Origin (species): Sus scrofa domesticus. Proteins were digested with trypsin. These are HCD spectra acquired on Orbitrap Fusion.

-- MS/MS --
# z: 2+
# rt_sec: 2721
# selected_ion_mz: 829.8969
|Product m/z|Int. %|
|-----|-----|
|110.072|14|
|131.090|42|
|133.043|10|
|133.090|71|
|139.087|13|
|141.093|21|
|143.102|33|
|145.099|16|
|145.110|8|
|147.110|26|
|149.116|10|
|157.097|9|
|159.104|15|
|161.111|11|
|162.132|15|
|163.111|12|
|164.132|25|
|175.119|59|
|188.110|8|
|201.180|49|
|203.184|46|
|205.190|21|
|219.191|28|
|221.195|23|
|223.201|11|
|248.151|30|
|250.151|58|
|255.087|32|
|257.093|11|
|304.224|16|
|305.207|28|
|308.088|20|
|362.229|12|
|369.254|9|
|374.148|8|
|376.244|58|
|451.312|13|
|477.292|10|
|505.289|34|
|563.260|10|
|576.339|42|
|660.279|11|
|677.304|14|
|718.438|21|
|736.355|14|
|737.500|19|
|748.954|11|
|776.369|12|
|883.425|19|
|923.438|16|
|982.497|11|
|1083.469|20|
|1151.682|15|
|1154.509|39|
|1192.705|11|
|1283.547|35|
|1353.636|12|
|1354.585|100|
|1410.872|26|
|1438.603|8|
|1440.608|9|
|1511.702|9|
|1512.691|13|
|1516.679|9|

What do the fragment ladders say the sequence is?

Precursor: m/z 829.8969; charge: 2+; neutral mass: 1657.779 Da.

y series, read from the C-terminus, beginning at water plus a proton (19.018):
y1 175.119: +156.101 = R
y 563.260: +388.141 = residues not identified by this step
y 677.304: +114.044 = N
y 776.369: +99.065 = V
y 923.438: +147.069 = F
y 1083.469: +160.031 = C(+57.02)
y 1154.509: +71.040 = A
y 1283.547: +129.038 = E
From the last y ion to the whole peptide (MH+): 375.24 = A with the terminal +304.21

Starting from a proton (1.007), the b series reads from the N-terminus:
b1 376.244: +375.237 = A with the terminal +304.21
b2 505.289: +129.045 = E
b4 736.355: +231.066 = a gap (could be A + C(+57.02), in either order)
b5 883.425: +147.070 = F
b6 982.497: +99.072 = V

Putting the steps together: [iTRAQ8plex]-AEAC[Carbamidomethyl]FVN<gap 388.141>R. This is not a full sequence.

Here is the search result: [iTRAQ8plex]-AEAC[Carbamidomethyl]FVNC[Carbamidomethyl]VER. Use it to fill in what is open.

388.141: C[Carbamidomethyl]VE, 388.142 by calculation
Whole peptide: calculated 1657.786 Da, measured 1657.779.

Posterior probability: 99%
Fragment annotation:
ion	m/z
y1	175.12
y4	563.26
y5	677.30
y6	776.37
y7	923.44
y8	1083.47
y9	1154.51
y10	1283.55
b1	376.24
b2	505.29
b4	736.36
b5	883.43
b6	982.50
y5-17	660.28
a2	477.29
internal VNC[Carbamidomethyl]	374.15
imm. C(cam)	133.04